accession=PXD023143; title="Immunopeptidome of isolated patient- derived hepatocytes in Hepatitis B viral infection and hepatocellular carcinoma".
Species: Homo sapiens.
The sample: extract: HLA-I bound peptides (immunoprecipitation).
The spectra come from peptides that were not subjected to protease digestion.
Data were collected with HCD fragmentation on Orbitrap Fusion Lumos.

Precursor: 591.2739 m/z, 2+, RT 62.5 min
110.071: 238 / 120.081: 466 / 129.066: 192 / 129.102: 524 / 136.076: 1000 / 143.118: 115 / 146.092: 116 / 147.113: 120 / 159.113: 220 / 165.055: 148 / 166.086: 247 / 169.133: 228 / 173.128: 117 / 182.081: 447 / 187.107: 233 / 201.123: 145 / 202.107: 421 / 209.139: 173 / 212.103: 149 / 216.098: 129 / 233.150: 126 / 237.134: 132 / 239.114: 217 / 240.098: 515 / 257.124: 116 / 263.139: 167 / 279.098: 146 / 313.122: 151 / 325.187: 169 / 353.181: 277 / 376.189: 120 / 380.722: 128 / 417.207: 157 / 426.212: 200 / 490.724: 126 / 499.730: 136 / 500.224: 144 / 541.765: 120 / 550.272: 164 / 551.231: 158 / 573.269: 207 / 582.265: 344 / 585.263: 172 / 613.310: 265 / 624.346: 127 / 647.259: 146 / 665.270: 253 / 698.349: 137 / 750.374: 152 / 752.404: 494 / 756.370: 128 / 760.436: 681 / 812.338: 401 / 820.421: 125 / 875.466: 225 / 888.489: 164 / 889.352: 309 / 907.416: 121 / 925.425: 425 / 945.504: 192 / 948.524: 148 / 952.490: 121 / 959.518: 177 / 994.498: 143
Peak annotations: 166.086 (y1 +F); 313.122 (y2 +M(ox)); 551.231 (y4 +HT); 665.270 (y5 +N); 812.338 (y6 +F); 925.425 (y7 +L); 257.124 (b2 +QQ); 647.259 (y5-H2O); 907.416 (y7-H2O); 239.114 (b2-H2O); 240.098 (b2-NH3); 353.181 (b3-NH3); 613.310 (b5-H2O); 750.374 (b6-H2O); 426.212 (b7-H2O++); 499.730 (b8-H2O++); 500.224 (b8-NH3++); 582.265 (precursor-H2O++); 110.071 (Imm-H); 120.081 (Imm-F)
Best hit: QQLFNHTM(ox)F
Probability: 0.99
Molecular formula: C53H76N14O15S; Monoisotopic mass: 1180.5335 Da; Error: -0.2 ppm; Explained intensity: 34%; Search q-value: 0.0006; Observed mass: 1180.533 Da